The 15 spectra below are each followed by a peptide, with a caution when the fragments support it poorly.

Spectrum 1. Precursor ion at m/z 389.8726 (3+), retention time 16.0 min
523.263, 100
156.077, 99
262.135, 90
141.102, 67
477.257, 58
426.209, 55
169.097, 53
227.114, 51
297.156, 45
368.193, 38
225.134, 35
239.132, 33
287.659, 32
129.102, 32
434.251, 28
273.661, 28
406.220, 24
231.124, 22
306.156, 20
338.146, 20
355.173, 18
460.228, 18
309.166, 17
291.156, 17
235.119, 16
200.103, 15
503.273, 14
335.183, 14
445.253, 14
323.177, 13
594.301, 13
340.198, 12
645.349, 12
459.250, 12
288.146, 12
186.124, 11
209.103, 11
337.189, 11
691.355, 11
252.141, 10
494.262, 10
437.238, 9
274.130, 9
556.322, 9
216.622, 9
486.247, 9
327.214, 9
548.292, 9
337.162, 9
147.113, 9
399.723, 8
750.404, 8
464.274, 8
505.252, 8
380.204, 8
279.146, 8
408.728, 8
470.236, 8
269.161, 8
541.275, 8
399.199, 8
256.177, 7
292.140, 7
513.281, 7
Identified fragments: y1 +H = 156.077, y2 +A = 227.114, y3 +Q = 355.173, y4 +A = 426.209, y5 +P = 523.263, y5^2 = 262.135, y6 +A = 594.301, y7 +P = 691.355, b2 +[Carbamyl]-KH = 309.166, b3 +P = 406.220, b4 +A = 477.257, b4^2 = 239.132, b5^2 +P = 287.659, b6 +A = 645.349, b6^2 = 323.177, y2-18 = 209.103, y3-18 = 337.162, y3-17 = 338.146, b2-18 = 291.156, b2-17 = 292.140, b4-18 = 459.250, b4-17 = 460.228, b5-17^2 = 279.146, int(PA-28) = 141.102, int(PA) = 169.097, int(AQ) = 200.103, int(HP) = 235.119, int(PAQ) = 297.156, int(HPA) = 306.156, int(PAPA) = 337.189, int(APAQ) = 368.193
Best hit: [Carbamyl]-KHPAPAPAQAH (85%)
Modified residues: carbamylation on the N-terminus
Calculated monoisotopic mass: 1166.5945 Da
Precursor mass error: +1.3 ppm
Matched intensity: 71%
Bond coverage: 9 of 10

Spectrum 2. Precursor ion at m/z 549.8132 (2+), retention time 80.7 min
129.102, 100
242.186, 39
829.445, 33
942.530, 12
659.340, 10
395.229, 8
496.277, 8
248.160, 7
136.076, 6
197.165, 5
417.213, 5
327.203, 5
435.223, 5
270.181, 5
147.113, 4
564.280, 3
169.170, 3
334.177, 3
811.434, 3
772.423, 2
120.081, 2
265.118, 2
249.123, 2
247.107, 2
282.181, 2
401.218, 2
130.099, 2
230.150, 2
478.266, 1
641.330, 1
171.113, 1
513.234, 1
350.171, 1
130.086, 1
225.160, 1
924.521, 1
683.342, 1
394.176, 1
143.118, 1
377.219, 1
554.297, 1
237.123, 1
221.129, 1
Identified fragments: y1 +K = 147.113, y2 +T = 248.160, y3 +F = 395.229, y4 +T = 496.277, y5 +Y = 659.340, y6 +I = 772.423, y7 +G = 829.445, y8 +L = 942.530, b2 +[Carbamidomethyl]-VL = 270.181, b3 +G = 327.203, y1-17 = 130.086, y2-18 = 230.150, y3-18 = 377.219, y4-18 = 478.266, y5-18 = 641.330, y7-18 = 811.434, y8-18 = 924.521, a1 = 129.102, a2 = 242.186, int(LG-28) = 143.118, int(LG) = 171.113, int(TF-28) = 221.129, int(YT-28) = 237.123, int(YT-18) = 247.107, int(TF) = 249.123, int(YT) = 265.118, int(GIY) = 334.177, int(TFT) = 350.171, int(GIYT) = 435.223, int(YTFT) = 513.234, immonium F = 120.081, immonium Y = 136.076
Best hit: [Carbamidomethyl]-VLGIYTFTK (90%)
Modified residues: carbamidomethylation on the N-terminus
Calculated monoisotopic mass: 1097.6121 Da
Precursor mass error: -0.2 ppm
Matched intensity: 92%
Bond coverage: 8 of 8

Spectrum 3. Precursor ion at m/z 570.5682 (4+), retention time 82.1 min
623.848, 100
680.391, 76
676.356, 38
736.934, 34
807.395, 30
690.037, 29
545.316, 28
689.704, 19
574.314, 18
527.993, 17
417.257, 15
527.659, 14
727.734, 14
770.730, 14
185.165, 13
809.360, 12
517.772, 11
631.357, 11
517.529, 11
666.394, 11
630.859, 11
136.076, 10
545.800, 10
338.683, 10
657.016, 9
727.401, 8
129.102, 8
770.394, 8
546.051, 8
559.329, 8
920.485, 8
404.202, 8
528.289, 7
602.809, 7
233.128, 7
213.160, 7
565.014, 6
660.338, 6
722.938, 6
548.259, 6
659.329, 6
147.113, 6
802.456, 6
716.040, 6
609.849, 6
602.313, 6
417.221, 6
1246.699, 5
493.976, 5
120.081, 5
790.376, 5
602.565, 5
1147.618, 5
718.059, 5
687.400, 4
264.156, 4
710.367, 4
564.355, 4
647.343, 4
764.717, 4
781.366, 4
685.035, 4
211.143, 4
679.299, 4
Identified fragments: y1 +K = 147.113, y3 +NR = 417.257, y4 +Q = 545.316, y5 +M = 676.356, y5^2 = 338.683, y6 +M = 807.395, y6^2 = 404.202, y7 +L = 920.485, y16^3 = 689.704, y16^4 = 517.529, y17^3 +L = 727.401, y17^4 = 545.800, b2 +VL = 213.160, b9^2 = 559.329, b10 +E = 1246.699, b10^2 = 623.848, b11^2 +I = 680.391, b12^2 +L = 736.934, b13^2 +M = 802.456, y1-18 = 129.102, y4-17 = 528.289, y5-17 = 659.329, y6-17 = 790.376, a2 = 185.165, y17^4 M+1 = 546.051, y16^3 M+1 = 690.037, y17^3 M+1 = 727.734
Best hit: VLVH[Carbamidomethyl]NVRELEILMMQNRK (35%); else [Carbamidomethyl]-VLVHNVRELEILMMQNRK (20%); else VLVHNVRE[Carbamidomethyl]LEILMMQNRK (10%)
Same sequence; the site is what is uncertain.

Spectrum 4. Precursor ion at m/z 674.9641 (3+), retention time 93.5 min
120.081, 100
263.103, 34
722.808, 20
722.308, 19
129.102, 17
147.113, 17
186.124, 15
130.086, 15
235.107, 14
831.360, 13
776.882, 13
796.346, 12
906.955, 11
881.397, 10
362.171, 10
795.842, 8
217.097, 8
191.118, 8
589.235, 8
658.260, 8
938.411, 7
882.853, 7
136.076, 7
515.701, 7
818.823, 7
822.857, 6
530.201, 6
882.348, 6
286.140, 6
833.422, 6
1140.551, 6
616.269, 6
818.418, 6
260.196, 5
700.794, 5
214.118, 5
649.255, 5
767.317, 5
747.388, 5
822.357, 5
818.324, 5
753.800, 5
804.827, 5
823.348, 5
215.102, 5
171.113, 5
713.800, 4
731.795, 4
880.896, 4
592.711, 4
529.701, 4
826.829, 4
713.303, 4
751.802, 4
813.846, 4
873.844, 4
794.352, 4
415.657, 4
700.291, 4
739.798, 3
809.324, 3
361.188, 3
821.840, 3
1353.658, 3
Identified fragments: y1 +K = 147.113, y2 +L = 260.196, y6 = 747.388, y7 +A = 818.418, y12^2 = 722.308, y13^2 +F = 795.842, y14^2 +A = 831.360, y15^2 +V = 880.896, y16^2 +D = 938.411, b2 +FD = 263.103, b3 +V = 362.171, y1-18 = 129.102, y1-17 = 130.086, y12-18^2 = 713.303, y12-17^2 = 713.800, y14-18^2 = 822.357, a2 = 235.107, int(VA) = 171.113, int(DV) = 215.102, int(DVA) = 286.140, immonium F = 120.081, y12^2 M+1 = 722.808, y13^2 M+1 = 796.346, y14-18^2 M+1 = 822.857
Best hit: FDVAFPDNNFATEEQLK and a calcium ion in place of two protons (+37.947 Da), position not fixed by the fragments (90%)

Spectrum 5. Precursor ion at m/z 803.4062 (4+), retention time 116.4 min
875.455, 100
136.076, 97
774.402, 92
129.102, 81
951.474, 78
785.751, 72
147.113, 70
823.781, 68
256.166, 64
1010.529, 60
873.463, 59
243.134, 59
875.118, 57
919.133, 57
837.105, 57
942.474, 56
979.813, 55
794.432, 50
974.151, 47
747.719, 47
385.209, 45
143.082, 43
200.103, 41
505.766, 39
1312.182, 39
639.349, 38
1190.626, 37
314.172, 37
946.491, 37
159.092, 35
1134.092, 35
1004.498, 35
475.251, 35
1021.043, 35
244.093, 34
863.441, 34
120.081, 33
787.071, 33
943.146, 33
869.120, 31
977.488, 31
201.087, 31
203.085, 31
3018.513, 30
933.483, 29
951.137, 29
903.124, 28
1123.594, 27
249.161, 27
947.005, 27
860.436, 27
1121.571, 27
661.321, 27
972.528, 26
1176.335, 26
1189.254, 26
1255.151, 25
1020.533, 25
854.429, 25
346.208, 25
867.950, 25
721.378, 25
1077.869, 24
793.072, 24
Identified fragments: y1 +K = 147.113, y3 +AQ = 346.208, y4 +E = 475.251, y6 +AD = 661.321, y7 +L = 774.402, y8 +V = 873.463, y9 +H = 1010.529, y9^2 = 505.766, y10 +I = 1123.594, y19^2 = 946.491, y22^2 +DLF = 1134.092, y23^2 +L = 1190.626, y24^2 +E = 1255.151, y24^3 = 837.105, y25^3 +N[Deamidated] = 875.455, y26^3 +M = 919.133, b2 +AA = 143.082, b3 +L = 256.166, b4 +E = 385.209, b19^2 = 951.474, y1-18 = 129.102, int(ALE) = 314.172, immonium F = 120.081
Best hit: AALEAMN[Deamidated]ELDLFGARGGPSSVIHVLADEAQK (65%); else AALEAMNELDLFGARGGPSSVIHVLADEAQK as its M+1 isotope (20%)
The 1 Da shift has two readings: isotope or deamidation.

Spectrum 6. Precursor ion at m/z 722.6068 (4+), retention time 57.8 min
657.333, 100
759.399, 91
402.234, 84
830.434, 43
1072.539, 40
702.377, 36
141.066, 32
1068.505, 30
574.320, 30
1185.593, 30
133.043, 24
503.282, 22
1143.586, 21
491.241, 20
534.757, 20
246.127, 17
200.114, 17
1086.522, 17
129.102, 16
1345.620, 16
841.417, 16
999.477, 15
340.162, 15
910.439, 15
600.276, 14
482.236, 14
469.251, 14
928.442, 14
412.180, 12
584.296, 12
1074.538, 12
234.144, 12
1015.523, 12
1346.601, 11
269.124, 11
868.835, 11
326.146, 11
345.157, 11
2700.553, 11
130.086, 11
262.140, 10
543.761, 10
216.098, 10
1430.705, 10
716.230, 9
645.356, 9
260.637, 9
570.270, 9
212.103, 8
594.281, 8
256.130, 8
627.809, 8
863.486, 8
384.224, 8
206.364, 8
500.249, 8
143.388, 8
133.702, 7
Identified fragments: y2 +SK = 234.144, y4 +PA = 402.234, y5 +T = 503.282, y6 +A = 574.320, y7 +A = 645.356, y8 +G = 702.377, y9 +G = 759.399, y10 +A = 830.434, y13 +GGA = 1015.523, y14 +G = 1072.539, y15 +A = 1143.586, b1 +[Carbamyl]-R = 200.114, b4 +APT = 469.251, b6 +ST = 657.333, b8 +PS = 841.417, b9 +S = 928.442, b10 +A = 999.477, b10^2 = 500.249, b11 +S = 1086.522, b11^2 = 543.761, b12 +V = 1185.593, b13 +C[Carbamidomethyl] = 1345.620, y1-18 = 129.102, y1-17 = 130.086, y4-18 = 384.224, b9-18 = 910.439, b10-18^2 = 491.241, b11-18 = 1068.505, b11-18^2 = 534.757, b12-18^2 = 584.296, int(AGS) = 216.098, int(PAS) = 256.130, int(C[Carbamidomethyl]IA) = 345.157, immonium C(cam) = 133.043
Best hit: [Carbamyl]-RAPTSTPSSASVC[Carbamidomethyl]IAGSAAGGGAAGGAATPASK (85%)
Modified residues: carbamylation on the N-terminus and carbamidomethylation on C13
Calculated monoisotopic mass: 2886.3890 Da
Precursor mass error: +3.1 ppm
Matched intensity: 75%
Bond coverage: 20 of 32

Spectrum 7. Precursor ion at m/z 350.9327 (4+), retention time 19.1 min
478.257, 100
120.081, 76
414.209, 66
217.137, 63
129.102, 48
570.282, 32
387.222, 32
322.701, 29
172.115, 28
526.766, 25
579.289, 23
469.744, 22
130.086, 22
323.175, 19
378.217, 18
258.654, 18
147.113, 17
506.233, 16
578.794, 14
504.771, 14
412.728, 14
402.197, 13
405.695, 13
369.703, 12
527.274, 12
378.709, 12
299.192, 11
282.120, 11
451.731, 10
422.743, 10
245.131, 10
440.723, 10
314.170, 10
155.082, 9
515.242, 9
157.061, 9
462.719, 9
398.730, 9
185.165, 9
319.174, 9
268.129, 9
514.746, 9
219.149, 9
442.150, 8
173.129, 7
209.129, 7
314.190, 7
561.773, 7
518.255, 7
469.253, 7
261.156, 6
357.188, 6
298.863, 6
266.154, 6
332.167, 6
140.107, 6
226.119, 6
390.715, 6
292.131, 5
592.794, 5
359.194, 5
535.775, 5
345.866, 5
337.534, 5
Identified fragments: y1 +K = 147.113, y2 +N = 261.156, y5^2 +ARR = 322.701, y6^2 +E = 387.222, y7^2 +A = 422.743, y9^3 +D[Dehydrated]Q = 357.188, y10^2 +S = 578.794, b2 +ML = 245.131, b3 +S = 332.167, y1-18 = 129.102, y1-17 = 130.086, y5-17^2 = 314.190, y6-18^2 = 378.217, y6-17^2 = 378.709, y8-17^2 = 478.257, y9-17^2 = 526.766, y10-17^2 = 570.282, b10-18^2 = 561.773, a2 = 217.137
Best hit: MLSD[Dehydrated]QAEARRNK (50%); else MLS[Dehydrated]DQAEARRNK (30%)
Same sequence; the site is what is uncertain.

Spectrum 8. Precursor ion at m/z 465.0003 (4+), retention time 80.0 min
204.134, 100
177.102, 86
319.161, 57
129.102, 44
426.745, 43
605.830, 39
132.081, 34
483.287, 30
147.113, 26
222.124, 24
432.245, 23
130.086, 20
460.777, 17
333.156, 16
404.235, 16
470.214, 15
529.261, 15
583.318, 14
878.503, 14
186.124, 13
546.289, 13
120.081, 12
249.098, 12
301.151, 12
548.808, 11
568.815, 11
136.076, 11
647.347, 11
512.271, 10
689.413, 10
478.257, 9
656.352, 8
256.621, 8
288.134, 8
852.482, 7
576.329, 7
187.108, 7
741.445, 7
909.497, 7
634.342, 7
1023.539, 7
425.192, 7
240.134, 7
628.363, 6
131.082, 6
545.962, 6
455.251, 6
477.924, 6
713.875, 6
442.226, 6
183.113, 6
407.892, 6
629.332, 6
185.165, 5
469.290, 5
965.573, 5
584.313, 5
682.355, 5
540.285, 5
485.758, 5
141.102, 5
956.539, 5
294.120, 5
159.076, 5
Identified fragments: y1 +K = 147.113, y2 +G = 204.134, y3 +D = 319.161, y4 +I = 432.245, y5 +N = 546.289, b2 +[Carbamidomethyl]-FQ = 333.156, b3 +H = 470.214, b6 +ILR = 852.482, b6^2 = 426.745, b7 +I = 965.573, b7^2 = 483.287, b8^2 +M = 548.808, b9^2 +N = 605.830, b10^2 +T = 656.352, y1-18 = 129.102, y1-17 = 130.086, y2-18 = 186.124, y2-17 = 187.108, y3-18 = 301.151, y5-17 = 529.261, y6-18 = 629.332, a1 = 177.102, immonium F = 120.081
Best hit: [Carbamidomethyl]-FQHILRIMNTNIDGK (75%)

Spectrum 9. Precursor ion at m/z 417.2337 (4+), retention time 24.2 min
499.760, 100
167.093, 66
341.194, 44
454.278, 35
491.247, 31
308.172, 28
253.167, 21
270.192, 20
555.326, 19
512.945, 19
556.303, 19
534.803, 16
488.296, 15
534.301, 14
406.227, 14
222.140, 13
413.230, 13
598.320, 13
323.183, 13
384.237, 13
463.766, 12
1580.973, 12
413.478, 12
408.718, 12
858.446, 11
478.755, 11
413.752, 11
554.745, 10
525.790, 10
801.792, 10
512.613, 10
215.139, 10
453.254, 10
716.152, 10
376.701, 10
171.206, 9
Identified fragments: y2 +H[Carbamidomethyl]K = 341.194, y3 +L = 454.278, y4 +T = 555.326, y8^2 = 534.301, b2 +LR = 270.192, b3 +N = 384.237, b8^2 = 499.760, b9^2 +L = 556.303, y2-18 = 323.183, y8-17^2 = 525.790, b2-17 = 253.167, b4-18 = 453.254, b8-17^2 = 491.247, int(LT) = 215.139, int(LH[Carbamidomethyl]) = 308.172, y8^2 M+1 = 534.803
Best hit: LRNSQQRDLTLH[Carbamidomethyl]K (70%)

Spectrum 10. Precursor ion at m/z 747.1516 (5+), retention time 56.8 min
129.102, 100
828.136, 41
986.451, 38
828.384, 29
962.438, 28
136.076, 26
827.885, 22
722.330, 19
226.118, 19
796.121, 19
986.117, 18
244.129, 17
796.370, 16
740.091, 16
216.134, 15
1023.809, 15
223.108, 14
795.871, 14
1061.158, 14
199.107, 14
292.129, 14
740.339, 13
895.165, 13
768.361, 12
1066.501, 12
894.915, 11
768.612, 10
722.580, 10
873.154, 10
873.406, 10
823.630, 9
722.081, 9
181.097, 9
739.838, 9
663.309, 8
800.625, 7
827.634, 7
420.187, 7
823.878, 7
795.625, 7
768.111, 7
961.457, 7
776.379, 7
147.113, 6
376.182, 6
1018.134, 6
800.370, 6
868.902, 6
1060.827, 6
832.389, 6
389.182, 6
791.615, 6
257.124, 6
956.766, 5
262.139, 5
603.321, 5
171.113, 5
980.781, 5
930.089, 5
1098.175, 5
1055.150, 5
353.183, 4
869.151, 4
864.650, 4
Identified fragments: y1 +K = 147.113, y2 +D = 262.139, y3 +N = 376.182, y9 = 961.457, y11^3 +C[Carbamidomethyl]H = 420.187, y23^3 = 930.089, y24^3 +P = 962.438, y26^3 +IA = 1023.809, y27^3 +Q = 1066.501, b2 +[Carbamidomethyl]-VS = 244.129, b5 +YQQ = 663.309, b24^3 = 986.117, b2-18 = 226.118, b3-18 = 389.182, a1 = 129.102, a2 = 216.134, immonium Y = 136.076, b24^3 M+1 = 986.451
Best hit: [Carbamidomethyl]-VSYQQIAPHMTRQFQSRC[Carbamidomethyl]PTC[Carbamidomethyl]HGQGETINDK (35%)

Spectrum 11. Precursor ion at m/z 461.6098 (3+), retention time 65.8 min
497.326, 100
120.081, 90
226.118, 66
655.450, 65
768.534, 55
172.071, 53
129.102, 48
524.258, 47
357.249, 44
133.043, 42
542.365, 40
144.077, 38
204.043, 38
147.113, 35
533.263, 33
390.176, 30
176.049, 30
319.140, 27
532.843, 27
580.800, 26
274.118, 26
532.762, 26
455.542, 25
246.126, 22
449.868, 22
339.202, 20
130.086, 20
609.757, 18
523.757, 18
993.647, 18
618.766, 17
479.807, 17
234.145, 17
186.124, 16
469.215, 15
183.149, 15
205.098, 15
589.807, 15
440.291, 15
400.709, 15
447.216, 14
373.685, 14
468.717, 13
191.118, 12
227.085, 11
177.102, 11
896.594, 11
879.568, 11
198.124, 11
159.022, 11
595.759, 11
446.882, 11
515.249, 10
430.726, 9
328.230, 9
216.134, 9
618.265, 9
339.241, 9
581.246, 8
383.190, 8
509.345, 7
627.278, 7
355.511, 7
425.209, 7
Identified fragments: y1 +K = 147.113, y3 +PI = 357.249, y5 +GK = 542.365, y6 +I = 655.450, y6^2 = 328.230, y7 +I = 768.534, y8 +Q = 896.594, y9 +P = 993.647, y9^2 = 497.326, y10^2 +A = 532.843, b2 +[Carbamidomethyl]-GG = 172.071, b3 +F = 319.140, b4 +A = 390.176, y1-18 = 129.102, y1-17 = 130.086, y3-18 = 339.241, y8-17 = 879.568, y8-17^2 = 440.291, b5-18 = 469.215, a2 = 144.077, int(GF-28) = 177.102, int(GK) = 186.124, int(PQ-28) = 198.124, int(GF) = 205.098, int(PQ) = 226.118, int(PQI) = 339.202, immonium F = 120.081
Best hit: [Carbamidomethyl]-GGFAPQIIGKPIK (70%)

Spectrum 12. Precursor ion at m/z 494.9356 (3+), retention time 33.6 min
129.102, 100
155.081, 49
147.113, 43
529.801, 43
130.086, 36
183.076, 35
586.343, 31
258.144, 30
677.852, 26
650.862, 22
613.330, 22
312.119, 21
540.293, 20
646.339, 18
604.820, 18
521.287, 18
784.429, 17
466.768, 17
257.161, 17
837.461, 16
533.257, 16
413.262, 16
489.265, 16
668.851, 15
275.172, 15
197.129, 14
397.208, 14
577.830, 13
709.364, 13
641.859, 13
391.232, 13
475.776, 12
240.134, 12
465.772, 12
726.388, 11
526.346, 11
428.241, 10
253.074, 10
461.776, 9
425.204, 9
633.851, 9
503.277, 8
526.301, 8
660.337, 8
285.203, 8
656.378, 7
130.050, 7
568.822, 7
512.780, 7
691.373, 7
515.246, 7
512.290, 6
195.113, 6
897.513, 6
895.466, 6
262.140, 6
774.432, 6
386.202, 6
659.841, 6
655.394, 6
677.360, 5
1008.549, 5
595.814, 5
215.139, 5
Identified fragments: y1 +K = 147.113, y2 +Q = 275.172, y4 +EE = 533.257, y5 +L = 646.339, y6 +K = 774.432, y7^2 +R = 465.772, y8^2 +Q = 529.801, y9^2 +I = 586.343, y9^3 = 391.232, y10^2 +E = 650.862, b2 +[Glu->pyro-Glu]-EA = 183.076, b3 +E = 312.119, b4 +I = 425.204, b6 +QR = 709.364, b7 +K = 837.461, b8^2 +L = 475.776, b9^2 +E = 540.293, b10^2 +E = 604.820, b11^2 +Q = 668.851, y1-18 = 129.102, y1-17 = 130.086, y2-18 = 257.161, y2-17 = 258.144, y3-18 = 386.202, y4-18 = 515.246, y8-17^2 = 521.287, y9-17^2 = 577.830, y10-18^2 = 641.859, b8-18^2 = 466.768, b10-18^2 = 595.814, b11-18^2 = 659.841, b11-17^2 = 660.337, a2 = 155.081, a4 = 397.208, prec-17^3 = 489.265, int(RK) = 285.203, int(QRK) = 413.262, int(IQRK) = 526.346
Best hit: [Glu->pyro-Glu]-EAEIQRKLEEQK (75%)

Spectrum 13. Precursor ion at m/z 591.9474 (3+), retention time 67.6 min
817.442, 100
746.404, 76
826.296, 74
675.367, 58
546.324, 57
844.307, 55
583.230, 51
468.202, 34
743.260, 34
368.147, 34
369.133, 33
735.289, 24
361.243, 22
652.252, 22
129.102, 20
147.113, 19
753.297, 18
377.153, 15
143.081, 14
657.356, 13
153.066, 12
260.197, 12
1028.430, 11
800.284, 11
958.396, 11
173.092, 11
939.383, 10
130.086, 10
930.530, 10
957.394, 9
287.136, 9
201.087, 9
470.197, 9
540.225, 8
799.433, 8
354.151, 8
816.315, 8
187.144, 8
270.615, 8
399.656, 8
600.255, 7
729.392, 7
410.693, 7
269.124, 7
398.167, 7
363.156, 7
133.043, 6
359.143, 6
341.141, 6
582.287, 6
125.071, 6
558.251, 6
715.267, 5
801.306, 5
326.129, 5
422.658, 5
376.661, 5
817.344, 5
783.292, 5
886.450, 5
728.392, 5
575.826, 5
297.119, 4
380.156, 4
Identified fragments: y1 +K = 147.113, y2 +L = 260.197, y3 +T = 361.243, y5 +GQ = 546.324, y6 +E = 675.367, y7 +A = 746.404, y8 +A = 817.442, y9 +L = 930.530, b3 +[Carbamyl]-GMH = 369.133, b4 +V = 468.202, b5 +D = 583.230, b6 +C[Carbamidomethyl] = 743.260, b7 +T = 844.307, b7^2 = 422.658, b8 +L = 957.394, b9 +A = 1028.430, y1-18 = 129.102, y1-17 = 130.086, y6-18 = 657.356, y7-18 = 728.392, y8-18 = 799.433, b7-18 = 826.296, b8-18 = 939.383, b8-18^2 = 470.197, a3 = 341.141, a6 = 715.267, a7 = 816.315, int(AA) = 143.081, int(AE-28) = 173.092, int(AE) = 201.087, int(GQT-18) = 269.124, int(GQT) = 287.136, immonium C(cam) = 133.043, b8 M+1 = 958.396
Best hit: [Carbamyl]-GMHVDC[Carbamidomethyl]TLAAEGQTLK (80%)

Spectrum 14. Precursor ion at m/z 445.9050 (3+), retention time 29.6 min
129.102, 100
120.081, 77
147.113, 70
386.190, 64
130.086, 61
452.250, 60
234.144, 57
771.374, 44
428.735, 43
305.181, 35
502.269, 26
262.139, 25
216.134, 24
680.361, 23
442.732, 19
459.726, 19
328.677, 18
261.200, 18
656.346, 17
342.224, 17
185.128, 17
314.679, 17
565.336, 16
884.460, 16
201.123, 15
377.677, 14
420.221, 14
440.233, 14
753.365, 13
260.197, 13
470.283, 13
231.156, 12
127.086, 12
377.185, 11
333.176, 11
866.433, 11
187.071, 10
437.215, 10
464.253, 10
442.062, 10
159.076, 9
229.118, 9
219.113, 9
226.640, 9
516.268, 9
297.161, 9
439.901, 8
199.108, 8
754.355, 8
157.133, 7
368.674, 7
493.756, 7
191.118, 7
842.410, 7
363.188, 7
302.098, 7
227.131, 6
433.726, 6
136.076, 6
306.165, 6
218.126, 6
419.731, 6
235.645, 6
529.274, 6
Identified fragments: y1 +K = 147.113, y2 +S = 234.144, y3 +A = 305.181, y4 +F = 452.250, y5 +I = 565.336, y6 +D = 680.361, y8 +GE = 866.433, b2 +[Carbamidomethyl]-RK = 342.224, b3 +Q = 470.283, b3^2 = 235.645, b5 +GE = 656.346, b5^2 = 328.677, b6 +D = 771.374, b6^2 = 386.190, b7 +I = 884.460, b7^2 = 442.732, b8^2 +F = 516.268, y1-18 = 129.102, y1-17 = 130.086, y2-18 = 216.134, b3-18^2 = 226.640, b3-17^2 = 227.131, b6-18 = 753.365, b6-18^2 = 377.185, b6-17^2 = 377.677, b7-18^2 = 433.726, prec-18^3 = 439.901, prec-17^3 = 440.233, int(AS) = 159.076, int(GE) = 187.071, int(FA-28) = 191.118, int(DI-28) = 201.123, int(FA) = 219.113, int(DI) = 229.118, int(GED) = 302.098, immonium F = 120.081
Best hit: [Carbamidomethyl]-RKQGEDIFASK (70%)

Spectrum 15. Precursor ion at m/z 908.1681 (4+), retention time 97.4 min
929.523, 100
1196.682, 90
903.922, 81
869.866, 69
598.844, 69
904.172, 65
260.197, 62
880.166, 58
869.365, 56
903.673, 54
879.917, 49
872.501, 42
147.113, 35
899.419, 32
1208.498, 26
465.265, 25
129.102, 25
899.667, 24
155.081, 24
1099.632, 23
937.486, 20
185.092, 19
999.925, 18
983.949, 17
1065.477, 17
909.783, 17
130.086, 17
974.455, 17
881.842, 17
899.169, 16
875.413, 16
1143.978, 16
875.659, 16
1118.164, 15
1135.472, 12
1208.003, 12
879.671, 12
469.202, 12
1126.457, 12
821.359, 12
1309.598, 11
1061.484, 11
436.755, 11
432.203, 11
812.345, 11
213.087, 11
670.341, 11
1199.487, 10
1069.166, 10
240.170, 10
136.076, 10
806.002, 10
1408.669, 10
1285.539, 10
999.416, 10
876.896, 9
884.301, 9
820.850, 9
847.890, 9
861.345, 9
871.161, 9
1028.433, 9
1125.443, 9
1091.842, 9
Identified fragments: y1 +K = 147.113, b2 +DP = 213.087, b4 +QQ = 469.202, b7 +ED[Cation:Al]F = 884.301, b9 +LQ = 1125.443, y1-18 = 129.102, y1-17 = 130.086, a2 = 185.092, prec-18^4 = 903.673, prec-17^4 = 903.922, immonium Y = 136.076, prec-17^4 M+1 = 904.172
Best hit: DPQQEDFLQGRMLGNPYSSLEPGMGPLMRDVK with an aluminium ion in place of three protons (+23.958 Da) (unlocalised) (40%)

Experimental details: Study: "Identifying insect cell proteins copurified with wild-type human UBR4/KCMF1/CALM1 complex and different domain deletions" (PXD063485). The sample material stems from Trichoplusia ni. Conditions of this sample: strain: High Five cells; material: purified recombinant human UBR4/KCMF1/CALM1 complex with copurified insect proteins; extract: HisTrap affinity and size-exclusion purification. The enzyme used for digestion was trypsin. How were the spectra acquired? On Orbitrap Exploris 480, using HCD.